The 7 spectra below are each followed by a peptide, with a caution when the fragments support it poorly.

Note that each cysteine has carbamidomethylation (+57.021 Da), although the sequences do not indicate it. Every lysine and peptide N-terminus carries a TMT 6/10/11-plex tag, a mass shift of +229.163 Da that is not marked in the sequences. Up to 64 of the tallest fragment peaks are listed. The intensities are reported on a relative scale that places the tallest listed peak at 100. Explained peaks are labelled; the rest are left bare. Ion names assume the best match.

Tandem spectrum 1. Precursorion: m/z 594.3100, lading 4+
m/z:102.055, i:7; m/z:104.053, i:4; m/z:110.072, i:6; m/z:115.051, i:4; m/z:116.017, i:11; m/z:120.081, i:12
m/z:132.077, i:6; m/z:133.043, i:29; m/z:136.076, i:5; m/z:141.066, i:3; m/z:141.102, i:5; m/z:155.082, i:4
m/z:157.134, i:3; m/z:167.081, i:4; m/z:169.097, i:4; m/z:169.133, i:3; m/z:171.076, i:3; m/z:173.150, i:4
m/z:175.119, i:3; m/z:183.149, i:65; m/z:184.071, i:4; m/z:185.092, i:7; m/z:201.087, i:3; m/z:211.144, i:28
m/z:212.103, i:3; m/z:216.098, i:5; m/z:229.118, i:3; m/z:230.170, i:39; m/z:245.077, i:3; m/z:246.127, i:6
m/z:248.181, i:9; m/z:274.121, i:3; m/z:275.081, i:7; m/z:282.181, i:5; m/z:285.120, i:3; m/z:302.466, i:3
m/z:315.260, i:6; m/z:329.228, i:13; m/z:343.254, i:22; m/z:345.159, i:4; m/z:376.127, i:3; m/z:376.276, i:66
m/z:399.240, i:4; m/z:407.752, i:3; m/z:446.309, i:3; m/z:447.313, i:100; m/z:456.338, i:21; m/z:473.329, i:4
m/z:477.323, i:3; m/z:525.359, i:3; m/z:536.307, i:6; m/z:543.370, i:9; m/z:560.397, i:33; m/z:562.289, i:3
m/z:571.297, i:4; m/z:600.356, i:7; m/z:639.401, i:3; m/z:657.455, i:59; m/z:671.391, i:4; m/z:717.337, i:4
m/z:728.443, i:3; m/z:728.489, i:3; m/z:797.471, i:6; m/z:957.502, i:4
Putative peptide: unknown
Observed mass: 2373.211 Da

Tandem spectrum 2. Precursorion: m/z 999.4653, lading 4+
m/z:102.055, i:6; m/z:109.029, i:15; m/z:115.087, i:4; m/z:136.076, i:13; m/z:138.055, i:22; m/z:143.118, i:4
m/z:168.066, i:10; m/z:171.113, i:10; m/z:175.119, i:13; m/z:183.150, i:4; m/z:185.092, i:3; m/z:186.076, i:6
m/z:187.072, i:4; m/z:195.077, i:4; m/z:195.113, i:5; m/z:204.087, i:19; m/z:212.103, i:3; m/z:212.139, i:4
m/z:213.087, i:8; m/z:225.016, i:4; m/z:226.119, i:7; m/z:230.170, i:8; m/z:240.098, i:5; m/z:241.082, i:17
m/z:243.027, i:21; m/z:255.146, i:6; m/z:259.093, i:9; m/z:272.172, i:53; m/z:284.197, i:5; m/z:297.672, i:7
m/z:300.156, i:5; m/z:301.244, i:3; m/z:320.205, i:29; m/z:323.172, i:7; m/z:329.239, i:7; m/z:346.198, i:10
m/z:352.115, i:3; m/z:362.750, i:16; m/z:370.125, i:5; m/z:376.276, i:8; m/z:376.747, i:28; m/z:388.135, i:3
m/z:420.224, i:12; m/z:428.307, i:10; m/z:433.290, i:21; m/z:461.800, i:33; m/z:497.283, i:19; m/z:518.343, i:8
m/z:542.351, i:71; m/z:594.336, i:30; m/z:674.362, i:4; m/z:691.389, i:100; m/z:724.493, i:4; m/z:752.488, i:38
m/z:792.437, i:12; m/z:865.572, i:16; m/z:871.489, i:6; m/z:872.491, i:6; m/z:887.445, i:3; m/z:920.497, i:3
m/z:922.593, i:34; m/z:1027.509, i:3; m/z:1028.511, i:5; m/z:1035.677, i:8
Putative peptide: no reliable match
Observed mass: 3993.832 Da

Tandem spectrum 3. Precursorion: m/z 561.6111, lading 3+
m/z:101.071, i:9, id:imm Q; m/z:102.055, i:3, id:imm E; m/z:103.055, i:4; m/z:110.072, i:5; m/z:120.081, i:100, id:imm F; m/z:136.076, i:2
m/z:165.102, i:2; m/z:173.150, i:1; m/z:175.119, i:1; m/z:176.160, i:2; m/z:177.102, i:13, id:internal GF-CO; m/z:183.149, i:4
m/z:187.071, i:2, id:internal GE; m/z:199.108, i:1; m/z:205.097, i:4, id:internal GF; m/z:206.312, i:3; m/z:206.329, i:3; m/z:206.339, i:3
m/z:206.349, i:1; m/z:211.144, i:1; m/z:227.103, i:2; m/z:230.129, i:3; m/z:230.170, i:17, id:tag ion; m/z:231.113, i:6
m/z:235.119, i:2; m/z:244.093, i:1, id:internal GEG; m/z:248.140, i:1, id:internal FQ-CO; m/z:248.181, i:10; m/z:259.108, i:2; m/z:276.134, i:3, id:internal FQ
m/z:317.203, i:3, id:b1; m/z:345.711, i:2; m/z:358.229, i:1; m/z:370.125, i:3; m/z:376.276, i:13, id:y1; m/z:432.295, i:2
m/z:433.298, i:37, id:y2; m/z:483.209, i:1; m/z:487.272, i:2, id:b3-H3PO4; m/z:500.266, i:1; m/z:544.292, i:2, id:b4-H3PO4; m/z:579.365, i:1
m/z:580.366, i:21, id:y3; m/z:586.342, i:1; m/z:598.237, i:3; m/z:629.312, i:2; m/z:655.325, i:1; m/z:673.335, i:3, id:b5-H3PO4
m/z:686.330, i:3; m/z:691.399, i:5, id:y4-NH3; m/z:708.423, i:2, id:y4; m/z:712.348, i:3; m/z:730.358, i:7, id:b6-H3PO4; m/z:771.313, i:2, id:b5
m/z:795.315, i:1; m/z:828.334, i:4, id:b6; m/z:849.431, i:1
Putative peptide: STS(+79.97)GEGFQFGK (55%); else ST(+79.97)SGEGFQFGK (40%)
Observed mass: 1681.811 Da

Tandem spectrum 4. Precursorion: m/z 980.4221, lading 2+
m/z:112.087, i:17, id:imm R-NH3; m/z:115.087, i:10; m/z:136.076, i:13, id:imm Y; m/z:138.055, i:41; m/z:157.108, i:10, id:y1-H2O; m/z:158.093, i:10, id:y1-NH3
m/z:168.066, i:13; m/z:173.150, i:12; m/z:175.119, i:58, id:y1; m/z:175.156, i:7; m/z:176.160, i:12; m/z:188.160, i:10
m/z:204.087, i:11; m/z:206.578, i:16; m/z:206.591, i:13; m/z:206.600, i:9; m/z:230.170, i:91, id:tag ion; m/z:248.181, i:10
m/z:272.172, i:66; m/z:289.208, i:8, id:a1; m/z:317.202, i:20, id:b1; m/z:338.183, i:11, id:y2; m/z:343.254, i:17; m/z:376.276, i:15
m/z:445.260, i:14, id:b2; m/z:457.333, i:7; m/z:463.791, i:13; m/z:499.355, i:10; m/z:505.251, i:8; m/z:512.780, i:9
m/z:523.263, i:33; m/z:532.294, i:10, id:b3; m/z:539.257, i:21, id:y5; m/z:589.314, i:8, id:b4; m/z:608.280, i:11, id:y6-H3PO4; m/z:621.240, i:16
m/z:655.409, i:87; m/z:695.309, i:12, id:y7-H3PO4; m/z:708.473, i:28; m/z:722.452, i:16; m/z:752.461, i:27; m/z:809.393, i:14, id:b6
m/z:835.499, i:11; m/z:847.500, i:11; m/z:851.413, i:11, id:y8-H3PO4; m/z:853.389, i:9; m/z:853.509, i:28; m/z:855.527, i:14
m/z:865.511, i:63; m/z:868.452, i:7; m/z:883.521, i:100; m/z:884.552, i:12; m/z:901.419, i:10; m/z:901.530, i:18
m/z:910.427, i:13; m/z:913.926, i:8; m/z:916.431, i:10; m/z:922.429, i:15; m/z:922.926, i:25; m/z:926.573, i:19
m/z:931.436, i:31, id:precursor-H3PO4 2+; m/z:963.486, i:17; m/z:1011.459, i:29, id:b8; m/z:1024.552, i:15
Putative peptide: SQSGGYSDRSS(+79.97)GGSYR (80%); else SQSGGYSDRS(+79.97)SGGSYR (10%); else SQSGGYSDRSSGGS(+79.97)YR (10%)
Protein: Cold-inducible RNA-binding protein (CIRBP, Q14011)
Residues: 146-161
Observed mass: 1958.830 Da

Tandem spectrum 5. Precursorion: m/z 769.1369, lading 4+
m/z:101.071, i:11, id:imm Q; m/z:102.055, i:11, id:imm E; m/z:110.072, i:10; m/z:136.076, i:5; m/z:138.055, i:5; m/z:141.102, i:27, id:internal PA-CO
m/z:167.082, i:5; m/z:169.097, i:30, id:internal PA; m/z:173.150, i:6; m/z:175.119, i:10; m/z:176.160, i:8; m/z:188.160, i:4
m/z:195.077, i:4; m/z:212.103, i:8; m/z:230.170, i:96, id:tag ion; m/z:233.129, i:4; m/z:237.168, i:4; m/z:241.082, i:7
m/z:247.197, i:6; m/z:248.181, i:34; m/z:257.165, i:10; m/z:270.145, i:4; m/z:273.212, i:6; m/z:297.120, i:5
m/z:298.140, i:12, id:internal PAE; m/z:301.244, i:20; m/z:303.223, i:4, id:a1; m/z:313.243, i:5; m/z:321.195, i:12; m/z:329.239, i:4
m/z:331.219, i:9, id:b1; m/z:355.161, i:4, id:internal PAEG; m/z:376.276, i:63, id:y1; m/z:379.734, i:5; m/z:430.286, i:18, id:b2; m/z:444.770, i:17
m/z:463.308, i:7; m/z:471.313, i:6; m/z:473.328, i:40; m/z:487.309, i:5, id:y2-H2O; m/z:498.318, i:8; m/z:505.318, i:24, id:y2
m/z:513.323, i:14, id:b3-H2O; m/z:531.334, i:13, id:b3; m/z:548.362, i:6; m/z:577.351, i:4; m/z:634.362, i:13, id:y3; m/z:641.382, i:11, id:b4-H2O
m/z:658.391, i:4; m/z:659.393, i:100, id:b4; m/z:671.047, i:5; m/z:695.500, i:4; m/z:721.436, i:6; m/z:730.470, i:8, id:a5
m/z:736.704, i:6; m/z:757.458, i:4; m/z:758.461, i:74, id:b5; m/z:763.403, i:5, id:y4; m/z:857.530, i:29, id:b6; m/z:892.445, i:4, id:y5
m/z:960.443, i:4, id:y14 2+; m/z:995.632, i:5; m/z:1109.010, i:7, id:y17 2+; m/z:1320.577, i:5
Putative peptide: TVTQVVPAEGQENGQREEEEEEK (99%)
Calculated mass: 3072.5253 Da
Mass error: -2.2 ppm
Share of listed intensity explained: 65%
Protein: Apoptotic chromatin condensation inducer in the nucleus (ACIN1, Q9UKV3)
Residues: 920-942
Observed mass: 3072.518 Da

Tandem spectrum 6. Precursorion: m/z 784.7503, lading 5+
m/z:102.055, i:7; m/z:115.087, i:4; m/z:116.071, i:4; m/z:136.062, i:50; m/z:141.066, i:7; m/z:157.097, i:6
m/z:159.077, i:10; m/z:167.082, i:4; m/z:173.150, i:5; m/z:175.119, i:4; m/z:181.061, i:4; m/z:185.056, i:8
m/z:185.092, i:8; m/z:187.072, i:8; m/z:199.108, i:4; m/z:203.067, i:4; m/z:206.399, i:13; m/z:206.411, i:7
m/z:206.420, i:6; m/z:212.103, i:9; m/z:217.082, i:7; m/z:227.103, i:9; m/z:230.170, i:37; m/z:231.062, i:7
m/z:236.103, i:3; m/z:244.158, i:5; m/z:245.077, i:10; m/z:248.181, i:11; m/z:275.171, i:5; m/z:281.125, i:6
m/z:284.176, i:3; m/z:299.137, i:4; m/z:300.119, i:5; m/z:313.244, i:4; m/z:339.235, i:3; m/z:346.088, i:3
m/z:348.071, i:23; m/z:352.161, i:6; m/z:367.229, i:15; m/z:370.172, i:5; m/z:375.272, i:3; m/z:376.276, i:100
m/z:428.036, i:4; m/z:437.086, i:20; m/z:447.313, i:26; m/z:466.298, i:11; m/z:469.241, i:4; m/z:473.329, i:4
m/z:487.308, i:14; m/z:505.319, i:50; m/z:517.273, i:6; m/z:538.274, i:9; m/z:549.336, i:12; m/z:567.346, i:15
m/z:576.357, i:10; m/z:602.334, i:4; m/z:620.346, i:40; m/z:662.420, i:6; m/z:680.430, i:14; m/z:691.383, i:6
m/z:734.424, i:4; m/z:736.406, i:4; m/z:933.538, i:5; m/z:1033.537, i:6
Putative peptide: no reliable match
Observed mass: 3918.715 Da

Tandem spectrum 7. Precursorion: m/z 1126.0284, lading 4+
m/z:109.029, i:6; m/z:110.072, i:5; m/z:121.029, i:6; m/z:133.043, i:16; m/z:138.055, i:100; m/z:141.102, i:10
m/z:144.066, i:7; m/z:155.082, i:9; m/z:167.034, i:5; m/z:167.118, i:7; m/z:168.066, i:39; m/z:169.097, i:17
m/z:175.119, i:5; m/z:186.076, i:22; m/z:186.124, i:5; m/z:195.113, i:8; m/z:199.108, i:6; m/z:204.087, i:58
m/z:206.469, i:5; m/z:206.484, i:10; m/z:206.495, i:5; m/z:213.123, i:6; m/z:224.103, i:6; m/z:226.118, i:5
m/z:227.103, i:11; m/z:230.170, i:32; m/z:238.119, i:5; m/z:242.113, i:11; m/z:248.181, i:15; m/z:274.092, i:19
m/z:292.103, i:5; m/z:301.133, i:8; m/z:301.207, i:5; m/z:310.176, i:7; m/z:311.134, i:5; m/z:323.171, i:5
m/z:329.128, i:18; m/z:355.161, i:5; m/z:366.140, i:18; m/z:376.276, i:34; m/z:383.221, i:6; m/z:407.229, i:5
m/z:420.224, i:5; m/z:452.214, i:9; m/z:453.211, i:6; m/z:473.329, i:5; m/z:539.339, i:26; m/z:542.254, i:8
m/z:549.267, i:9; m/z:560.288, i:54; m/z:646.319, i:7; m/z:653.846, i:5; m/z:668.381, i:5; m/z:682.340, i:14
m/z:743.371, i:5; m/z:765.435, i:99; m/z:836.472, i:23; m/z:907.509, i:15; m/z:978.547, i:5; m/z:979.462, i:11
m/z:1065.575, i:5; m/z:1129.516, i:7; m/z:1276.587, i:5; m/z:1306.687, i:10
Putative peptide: unassigned
Observed mass: 4500.084 Da

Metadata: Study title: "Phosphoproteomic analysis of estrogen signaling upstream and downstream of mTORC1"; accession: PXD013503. Derived from Homo sapiens. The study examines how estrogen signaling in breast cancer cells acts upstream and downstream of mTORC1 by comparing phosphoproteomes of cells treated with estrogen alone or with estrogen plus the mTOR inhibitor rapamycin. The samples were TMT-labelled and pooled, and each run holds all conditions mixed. Instrument: Q Exactive.